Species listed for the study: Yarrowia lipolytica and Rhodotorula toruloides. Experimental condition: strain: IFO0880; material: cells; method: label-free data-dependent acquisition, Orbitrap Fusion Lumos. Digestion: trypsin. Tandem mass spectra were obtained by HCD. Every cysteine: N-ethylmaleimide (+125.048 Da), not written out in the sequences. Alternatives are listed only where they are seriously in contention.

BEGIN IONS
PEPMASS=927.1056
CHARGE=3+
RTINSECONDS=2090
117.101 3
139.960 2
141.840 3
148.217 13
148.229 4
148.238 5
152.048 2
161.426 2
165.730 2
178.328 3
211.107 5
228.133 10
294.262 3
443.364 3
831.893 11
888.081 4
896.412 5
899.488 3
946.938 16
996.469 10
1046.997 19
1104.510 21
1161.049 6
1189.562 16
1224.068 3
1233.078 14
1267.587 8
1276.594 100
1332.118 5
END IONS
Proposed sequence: VQSSGLDTVTEGTSGSSTAGGPTGGGAERR [0.90]
PTMs: none
Theoretical neutral mass: 2778.3016 Da
Precursor mass error: -2.4 ppm
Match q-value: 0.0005
Organism: Rhodotorula toruloides
Ions assigned: y19++ 831.893 | y20++ 896.412 | y21++ 946.938 | y22++ 996.469 | y23++ 1046.997 | y24++ 1104.510 | y25++ 1161.049 | y26++ 1189.562 | y27++ 1233.078 | y28++ 1276.594 | b2 228.133 | y27-H2O++ 1224.068 | y28-H2O++ 1267.587 | y29-NH3++ 1332.118 | b2-NH3 211.107